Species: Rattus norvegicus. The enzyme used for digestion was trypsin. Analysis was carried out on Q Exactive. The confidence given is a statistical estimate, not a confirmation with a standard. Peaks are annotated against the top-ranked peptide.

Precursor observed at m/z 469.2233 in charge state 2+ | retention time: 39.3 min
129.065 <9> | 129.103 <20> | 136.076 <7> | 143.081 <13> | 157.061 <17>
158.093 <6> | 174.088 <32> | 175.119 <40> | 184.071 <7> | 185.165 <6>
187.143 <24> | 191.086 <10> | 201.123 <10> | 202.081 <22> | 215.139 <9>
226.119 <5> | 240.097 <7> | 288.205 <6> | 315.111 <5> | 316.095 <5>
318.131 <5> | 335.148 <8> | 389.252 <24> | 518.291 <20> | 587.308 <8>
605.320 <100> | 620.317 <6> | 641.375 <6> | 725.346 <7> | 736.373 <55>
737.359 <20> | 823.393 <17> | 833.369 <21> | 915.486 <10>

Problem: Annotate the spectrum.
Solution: {"175.119": "y1 +R", "288.205": "y2 +L", "389.252": "y3 +T", "518.291": "y4 +E", "605.320": "y5 +S", "736.373": "y6 +M", "823.393": "y7 +S", "202.081": "b2 +NS", "158.093": "y1-17", "587.308": "y5-18", "184.071": "b2-18", "315.111": "b3-18", "316.095": "b3-17", "174.088": "a2", "187.143": "TL-28 internal", "215.139": "TL internal", "318.131": "SET internal"}

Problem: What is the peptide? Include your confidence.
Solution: NSMSETLR, probability 0.99

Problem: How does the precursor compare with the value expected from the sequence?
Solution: The calculated m/z is 469.2240, so the error is -1.5 ppm.

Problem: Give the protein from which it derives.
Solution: Lectin, mannose-binding, 1, isoform CRA_a (Lman1, A6IXS2), residues 416 to 423.